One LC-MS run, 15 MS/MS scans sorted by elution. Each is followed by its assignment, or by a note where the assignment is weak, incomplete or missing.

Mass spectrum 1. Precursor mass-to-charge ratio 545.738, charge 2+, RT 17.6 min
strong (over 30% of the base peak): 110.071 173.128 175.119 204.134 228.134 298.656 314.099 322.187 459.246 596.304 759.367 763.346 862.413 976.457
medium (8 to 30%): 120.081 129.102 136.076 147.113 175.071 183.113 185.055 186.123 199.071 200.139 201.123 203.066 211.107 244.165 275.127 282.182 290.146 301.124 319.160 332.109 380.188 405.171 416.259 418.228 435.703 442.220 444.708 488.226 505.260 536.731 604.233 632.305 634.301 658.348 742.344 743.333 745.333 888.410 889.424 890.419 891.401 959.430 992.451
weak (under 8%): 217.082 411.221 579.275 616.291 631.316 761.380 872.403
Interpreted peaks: y(3) 459.25; y(4) 596.30; y(1) 175.12; y(5) 759.37; H immonium 110.07; y(2) 322.19; y(4)^2+ 298.66; b(3)-H2O 314.10; y(4)-NH3^2+ 290.15; a(2) 175.07; y(7)^2+ 488.23; y(6) 888.41; y(5)^2+ 380.19; Y immonium 136.08; b(2)-H2O 185.06; b(2) 203.07; b(3) 332.11; F immonium 120.08; y(6)-H2O^2+ 435.70; y(3)-NH3 442.22; prec-H2O^2+ 536.73; y(5)-NH3 742.34; int. SE-H2O 199.07; y(6)^2+ 444.71; int. HH 275.13; int. SE 217.08; y(4)-NH3 579.28
Peptide candidates:
- DSEYHHFR (secure, 99%)

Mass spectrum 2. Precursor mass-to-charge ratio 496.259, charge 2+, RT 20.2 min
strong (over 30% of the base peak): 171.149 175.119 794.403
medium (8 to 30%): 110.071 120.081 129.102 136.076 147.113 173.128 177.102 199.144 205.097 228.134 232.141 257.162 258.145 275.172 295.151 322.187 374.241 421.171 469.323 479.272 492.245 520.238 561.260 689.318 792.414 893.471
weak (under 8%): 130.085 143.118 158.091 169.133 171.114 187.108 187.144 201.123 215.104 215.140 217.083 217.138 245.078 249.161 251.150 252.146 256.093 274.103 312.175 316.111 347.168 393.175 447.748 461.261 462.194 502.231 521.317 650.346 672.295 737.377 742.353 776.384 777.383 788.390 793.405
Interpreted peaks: y(1) 147.11; y(1)-H2O 129.10; y(1)-NH3 130.09
Peptide candidates:
- ADLGEISASK with an M+1 precursor (uncertain, 50%)
- DQNIFVQK (outside chance, 25%)
Different peptides fit this precursor.

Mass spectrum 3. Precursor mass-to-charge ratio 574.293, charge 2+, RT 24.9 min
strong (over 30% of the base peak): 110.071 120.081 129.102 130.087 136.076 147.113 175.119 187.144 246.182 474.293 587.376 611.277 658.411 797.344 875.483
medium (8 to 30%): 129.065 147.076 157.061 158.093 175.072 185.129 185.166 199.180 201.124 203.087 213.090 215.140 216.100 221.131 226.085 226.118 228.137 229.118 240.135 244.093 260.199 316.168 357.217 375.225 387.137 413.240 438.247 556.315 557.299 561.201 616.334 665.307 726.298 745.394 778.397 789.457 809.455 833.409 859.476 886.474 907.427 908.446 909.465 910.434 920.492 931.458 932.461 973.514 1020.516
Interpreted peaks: y(1)-H2O 129.10; y(1) 147.11; y(2) 246.18; y(6) 658.41; y(5) 587.38; y(4) 474.29; y(1)-NH3 130.09; b(3)-H2O 244.09; y(3) 375.23; a(2) 147.08; b(2) 175.07; y(9) 973.51; y(3)-H2O 357.22; y(7) 789.46; int. MAI 316.17; b(2)-H2O 157.06; y(8) 886.47; int. SN(-nh3)MA 387.14; int. AIVE 413.24; b(6) 561.20
Peptide candidates:
- SSSN(-nh3)MAIVEVK (uncertain, 40%)

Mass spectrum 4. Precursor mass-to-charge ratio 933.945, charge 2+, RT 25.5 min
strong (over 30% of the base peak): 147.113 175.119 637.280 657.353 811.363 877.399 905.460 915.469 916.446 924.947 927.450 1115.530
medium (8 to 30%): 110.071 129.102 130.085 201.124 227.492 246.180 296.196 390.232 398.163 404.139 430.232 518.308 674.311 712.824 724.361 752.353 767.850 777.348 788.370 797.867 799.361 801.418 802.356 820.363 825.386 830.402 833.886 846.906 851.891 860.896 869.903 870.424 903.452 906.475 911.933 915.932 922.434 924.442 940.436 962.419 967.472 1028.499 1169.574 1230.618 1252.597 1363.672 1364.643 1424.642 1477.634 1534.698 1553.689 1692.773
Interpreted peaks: none
Peptide candidates: no confident match

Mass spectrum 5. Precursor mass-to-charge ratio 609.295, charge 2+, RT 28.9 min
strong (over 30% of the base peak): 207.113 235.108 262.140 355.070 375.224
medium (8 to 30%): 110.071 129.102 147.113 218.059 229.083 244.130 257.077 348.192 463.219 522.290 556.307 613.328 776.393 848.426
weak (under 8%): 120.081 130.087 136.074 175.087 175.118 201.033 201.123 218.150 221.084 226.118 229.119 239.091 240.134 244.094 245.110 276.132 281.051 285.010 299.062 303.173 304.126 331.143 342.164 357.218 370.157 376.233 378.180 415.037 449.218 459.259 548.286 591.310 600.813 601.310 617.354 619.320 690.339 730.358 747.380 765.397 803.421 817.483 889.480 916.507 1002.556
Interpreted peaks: y(1) 147.11; b(2) 257.08; y(1)-H2O 129.10; a(2) 229.08; y(8) 848.43; y(6) 619.32; y(4) 449.22; y(3) 378.18; y(1)-NH3 130.09; y(2) 218.15; y(7) 747.38; y(5) 548.29; y(2)-NH3 201.12; y(7)-NH3 730.36; a(3) 342.16; b(3) 370.16
Peptide candidates:
- (+26)-DDITQAVAC(cam)AK (probable, 85%)

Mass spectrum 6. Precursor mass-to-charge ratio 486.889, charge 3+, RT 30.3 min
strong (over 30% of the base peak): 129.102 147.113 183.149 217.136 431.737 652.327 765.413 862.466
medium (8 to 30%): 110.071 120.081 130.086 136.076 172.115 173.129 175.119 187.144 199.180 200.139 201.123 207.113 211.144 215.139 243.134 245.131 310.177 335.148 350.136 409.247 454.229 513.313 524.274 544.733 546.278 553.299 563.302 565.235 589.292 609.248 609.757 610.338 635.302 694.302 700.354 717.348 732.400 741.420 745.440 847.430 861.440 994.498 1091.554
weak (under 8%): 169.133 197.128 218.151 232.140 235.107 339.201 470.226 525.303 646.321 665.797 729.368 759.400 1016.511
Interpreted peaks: y(1) 175.12; y(12)^2+ 694.30; y(10)^2+ 609.25; y(4) 565.24; y(9)^2+ 544.73; y(2) 335.15; y(11)^2+ 665.80
Peptide candidates:
- AGLESTLAETEC(cam)R with a sodium ion in place of a proton (+21.982 Da); the site is not settled (uncertain, 40%)

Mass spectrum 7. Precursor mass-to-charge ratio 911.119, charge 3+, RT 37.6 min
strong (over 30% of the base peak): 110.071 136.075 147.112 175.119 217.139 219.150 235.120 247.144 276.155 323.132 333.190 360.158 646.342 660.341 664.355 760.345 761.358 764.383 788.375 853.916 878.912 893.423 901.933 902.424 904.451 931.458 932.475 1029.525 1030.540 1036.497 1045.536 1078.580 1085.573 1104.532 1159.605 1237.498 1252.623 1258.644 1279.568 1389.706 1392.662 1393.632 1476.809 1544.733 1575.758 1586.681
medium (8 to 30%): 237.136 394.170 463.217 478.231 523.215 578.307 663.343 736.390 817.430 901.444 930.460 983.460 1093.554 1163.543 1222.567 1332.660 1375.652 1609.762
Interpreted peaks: y(11) 1279.57; y(6) 760.35; b(10)-H2O 1085.57; y(18)^2+ 1045.54; H immonium 110.07; b(3)-H2O 323.13; y(8) 1036.50; y(12) 1392.66; b(12)-H2O^2+ 660.34; y(1) 175.12; Y immonium 136.08; y(20)^2+ 1159.61; prec-H2O^3+ 904.45; b(5)-H2O 523.22; b(4)-H2O 394.17; int. ADYI 463.22; y(14)-NH3 1609.76; y(12)-NH3 1375.65; y(10) 1222.57
Peptide candidates:
- EPNAEVPRPIPHIGADYIPTEEER with an M+2 precursor (probable, 90%)

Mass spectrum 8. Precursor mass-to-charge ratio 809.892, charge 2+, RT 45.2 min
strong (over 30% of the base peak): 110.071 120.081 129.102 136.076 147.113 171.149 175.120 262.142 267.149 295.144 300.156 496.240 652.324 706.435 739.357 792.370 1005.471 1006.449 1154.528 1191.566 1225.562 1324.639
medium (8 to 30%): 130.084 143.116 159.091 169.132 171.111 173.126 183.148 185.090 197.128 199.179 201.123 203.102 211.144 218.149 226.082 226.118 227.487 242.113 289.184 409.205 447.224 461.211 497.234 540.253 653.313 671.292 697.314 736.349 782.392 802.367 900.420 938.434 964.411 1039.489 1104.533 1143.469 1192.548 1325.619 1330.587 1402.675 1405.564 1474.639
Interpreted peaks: a(2) 267.15; b(2) 295.14; y(12) 1225.56; F immonium 120.08; y(1) 147.11; y(1)-H2O 129.10; y(13) 1324.64; y(11) 1154.53; y(14)^2+ 736.35; y(1)-NH3 130.08; y(10) 1039.49; y(9)-NH3^2+ 461.21; b(12) 1330.59; y(2) 218.15; y(3) 289.18; y(2)-NH3 201.12
Peptide candidates:
- FFVADTANEALEAAK, carrying a sodium ion in place of a proton (+21.982 Da) at an undetermined site (probable, 90%)

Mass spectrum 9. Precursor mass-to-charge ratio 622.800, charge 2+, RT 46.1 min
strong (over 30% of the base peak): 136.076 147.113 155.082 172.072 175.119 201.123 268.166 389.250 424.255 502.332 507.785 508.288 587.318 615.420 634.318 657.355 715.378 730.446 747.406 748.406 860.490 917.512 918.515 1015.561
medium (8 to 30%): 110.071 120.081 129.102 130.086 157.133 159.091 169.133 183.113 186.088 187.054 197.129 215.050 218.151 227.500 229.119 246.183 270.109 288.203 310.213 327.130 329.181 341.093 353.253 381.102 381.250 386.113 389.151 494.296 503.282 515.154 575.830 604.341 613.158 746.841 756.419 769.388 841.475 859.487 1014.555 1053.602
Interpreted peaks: y(4) 502.33; y(3) 389.25; y(6) 730.45; y(1) 175.12; y(5) 615.42; y(7) iso1 860.49; y(7) 859.49; b(5) 515.15; y(2) 288.20; y(7)-H2O 841.48; b(6)-NH3 613.16; a(2) 187.05; b(2) 215.05; b(4) 386.11
Peptide candidates:
- C(pyrocam)AGNEDIITLR (favoured, 75%)

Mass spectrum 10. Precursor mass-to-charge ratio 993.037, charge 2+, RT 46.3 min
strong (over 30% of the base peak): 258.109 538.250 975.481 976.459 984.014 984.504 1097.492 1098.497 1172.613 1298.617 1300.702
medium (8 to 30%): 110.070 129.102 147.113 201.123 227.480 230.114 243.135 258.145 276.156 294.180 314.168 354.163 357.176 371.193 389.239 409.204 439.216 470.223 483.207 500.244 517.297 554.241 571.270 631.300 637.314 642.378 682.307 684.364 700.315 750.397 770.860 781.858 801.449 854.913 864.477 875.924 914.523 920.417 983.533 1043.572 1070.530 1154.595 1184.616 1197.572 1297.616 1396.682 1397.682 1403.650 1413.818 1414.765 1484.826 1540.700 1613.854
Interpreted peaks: prec-NH3^2+ 984.01; b(2) 258.11; y(11) 1300.70; y(10) 1172.61; b(5) 571.27; y(7) 801.45; y(4) 517.30; y(1) 147.11; b(4)-NH3 483.21; y(9) 1043.57; prec-H2O^2+ 983.53; y(1)-H2O 129.10; b(5)-NH3 554.24; y(3) 389.24; b(3) 371.19; y(12) 1413.82; y(13) 1484.83; y(2)-H2O 258.15; y(8) 914.52; y(2) 276.16; b(3)-NH3 354.16; b(4) 500.24; a(2) 230.11; b(6) 684.36; int. EI 243.14; y(10)-H2O 1154.60; y(14) 1613.85; b(9) 1070.53
Peptide candidates:
- QEIEALKEEIGNIQLEK with an M+1 precursor (secure, 99%)

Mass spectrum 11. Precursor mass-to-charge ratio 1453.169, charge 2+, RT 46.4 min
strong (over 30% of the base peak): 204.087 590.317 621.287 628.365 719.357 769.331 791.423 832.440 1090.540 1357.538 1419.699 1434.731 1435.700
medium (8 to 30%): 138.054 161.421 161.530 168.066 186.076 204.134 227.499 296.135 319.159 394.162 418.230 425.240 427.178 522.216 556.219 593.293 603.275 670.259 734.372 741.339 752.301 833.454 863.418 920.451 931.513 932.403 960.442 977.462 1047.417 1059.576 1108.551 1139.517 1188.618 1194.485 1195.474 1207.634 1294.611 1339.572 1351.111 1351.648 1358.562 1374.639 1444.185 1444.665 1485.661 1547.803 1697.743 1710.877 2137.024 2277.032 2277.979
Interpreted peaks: y(6) 628.37; y(13) 1419.70; b(7) 769.33; y(10)-H2O 1090.54; b(11) 1357.54; y(7) 791.42; b(10) 1194.49; b(3) 296.14; b(6) 670.26; b(5) 556.22; y(3) 319.16; b(9) 1047.42; y(4) 418.23; b(12) 1485.66; int. PLVD 425.24; b(8) 932.40; prec-NH3^2+ 1444.19; a(7) 741.34; b(4) 427.18; y(2) 204.13; y(14) 1547.80; y(10) 1108.55; y(11) 1207.63; y(15) 1710.88; y(16)-H2O^2+ 920.45; b(23)^2+ 1351.11; b(7)-NH3 752.30; b(14) 1697.74
Peptide candidates:
- GTHMENVYDFYKPDVTSEYPLVDGK with an M+1 precursor (secure, 99%)

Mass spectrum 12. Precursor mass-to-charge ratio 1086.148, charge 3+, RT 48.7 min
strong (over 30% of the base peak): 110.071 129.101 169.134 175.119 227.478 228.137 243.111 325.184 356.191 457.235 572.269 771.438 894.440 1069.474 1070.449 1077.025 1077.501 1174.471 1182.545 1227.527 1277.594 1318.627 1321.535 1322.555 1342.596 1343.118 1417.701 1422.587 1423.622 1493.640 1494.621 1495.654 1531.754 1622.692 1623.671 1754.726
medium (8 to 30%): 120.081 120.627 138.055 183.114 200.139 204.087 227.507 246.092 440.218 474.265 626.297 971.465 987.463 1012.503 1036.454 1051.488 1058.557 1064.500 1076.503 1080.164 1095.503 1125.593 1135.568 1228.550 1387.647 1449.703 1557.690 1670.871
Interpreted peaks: b(2) 228.14; y(1)-H2O 129.10; b(3) 356.19; y(14) 1495.65; b(4) 457.24; H immonium 110.07; y(24)^2+ 1343.12; b(5) 572.27; a(2) 200.14; F immonium 120.08; b(4)-NH3 440.22; b(10) 1125.59; b(12) 1387.65; prec-H2O^3+ 1080.16
Peptide candidates:
- INQTDTKPVQMMNMEATFCMGHIDGVNCK (favoured, 70%)

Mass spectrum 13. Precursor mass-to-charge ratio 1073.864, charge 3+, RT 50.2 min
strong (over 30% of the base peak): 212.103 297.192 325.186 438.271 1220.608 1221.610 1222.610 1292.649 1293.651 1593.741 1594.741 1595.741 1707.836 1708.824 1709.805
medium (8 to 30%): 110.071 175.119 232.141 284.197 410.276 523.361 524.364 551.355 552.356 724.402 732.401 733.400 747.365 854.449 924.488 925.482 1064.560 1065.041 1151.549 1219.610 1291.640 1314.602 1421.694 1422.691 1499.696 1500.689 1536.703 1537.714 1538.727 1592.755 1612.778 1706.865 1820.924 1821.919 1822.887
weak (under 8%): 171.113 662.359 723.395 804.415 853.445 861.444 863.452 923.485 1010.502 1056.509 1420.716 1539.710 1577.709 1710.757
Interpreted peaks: y(14)-NH3 1595.74; y(15)-NH3 1708.82; y(15)-H2O 1707.84; y(10) 1151.55; y(13) iso1 1500.69; y(13) 1499.70; b(3) 284.20; H immonium 110.07; b(15)^2+ 747.37; y(1) 175.12; y(14) 1612.78; y(11) 1314.60; b(2) 171.11
Peptide candidates:
- VALLGGSHGGFLSC(cam)HLIGQYPETYGAC(cam)VVR with an M+1 precursor (favoured, 70%)

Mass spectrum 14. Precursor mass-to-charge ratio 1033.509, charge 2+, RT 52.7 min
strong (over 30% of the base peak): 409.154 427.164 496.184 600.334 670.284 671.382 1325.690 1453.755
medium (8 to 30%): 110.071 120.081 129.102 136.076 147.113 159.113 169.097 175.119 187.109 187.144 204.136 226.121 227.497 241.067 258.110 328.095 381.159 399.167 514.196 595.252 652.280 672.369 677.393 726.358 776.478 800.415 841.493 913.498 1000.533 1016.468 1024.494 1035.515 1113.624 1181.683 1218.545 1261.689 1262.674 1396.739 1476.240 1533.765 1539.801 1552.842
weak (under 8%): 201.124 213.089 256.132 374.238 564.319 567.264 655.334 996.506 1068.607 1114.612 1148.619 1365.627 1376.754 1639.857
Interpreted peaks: y(13) 1325.69; y(6) 600.33; b(5)-H2O 496.18; y(15) 1453.76; b(4)-H2O 409.15; y(7) 671.38; b(7) 670.28; b(4) 427.16; a(4) 399.17; b(5) 514.20; b(6)-H2O 595.25; y(10) 1000.53; y(8) 800.42; b(3) 328.10; y(1) 147.11; y(9) 913.50; y(11) 1113.62; int. GAP 226.12; prec-H2O^2+ 1024.49; int. SV-CO 159.11; y(16) 1552.84; y(14) 1396.74; b(2) 241.07; y(1)-H2O 129.10; int. SV 187.11; b(7)-H2O 652.28; int. AP 169.10; y(4) 374.24; int. PDLSLE 655.33; int. LS 201.12; int. PD 213.09; y(17) 1639.86
Peptide candidates:
- C(pyrocam)PSVSVGAPDLSLEAPEGGIK (favoured, 75%)

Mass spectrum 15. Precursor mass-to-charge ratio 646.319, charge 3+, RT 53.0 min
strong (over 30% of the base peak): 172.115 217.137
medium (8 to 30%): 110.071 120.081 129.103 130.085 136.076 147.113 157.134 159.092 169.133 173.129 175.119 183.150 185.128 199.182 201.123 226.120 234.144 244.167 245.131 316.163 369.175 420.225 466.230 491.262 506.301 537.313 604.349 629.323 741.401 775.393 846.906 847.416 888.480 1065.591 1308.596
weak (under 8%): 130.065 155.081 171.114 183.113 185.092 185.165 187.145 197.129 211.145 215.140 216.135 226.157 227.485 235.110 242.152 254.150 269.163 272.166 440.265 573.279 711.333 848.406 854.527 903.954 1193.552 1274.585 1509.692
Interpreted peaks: a(2) 217.14; H immonium 110.07; b(2) 245.13; y(15)^2+ 846.91; y(1)-H2O 129.10; y(1) 147.11; y(2) 234.14; W immonium 159.09; y(4) 491.26; b(3) 316.16; y(5) 604.35; y(3) 420.23; y(6) 741.40; y(1)-NH3 130.09; y(11) 1308.60; y(12)^2+ 711.33; y(10) 1193.55; y(2)-H2O 216.14
Peptide candidates:
- MIALSIDSVEDHLAWSK + a sodium ion in place of a proton (+21.982 Da) (site open) (probable, 90%)

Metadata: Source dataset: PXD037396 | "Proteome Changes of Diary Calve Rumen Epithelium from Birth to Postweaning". Species: Bos taurus. The sample: strain: Holstein; material: rumen epithelium. Digestion protease: trypsin. Fragment spectra were generated by HCD and measured on Q Exactive HF.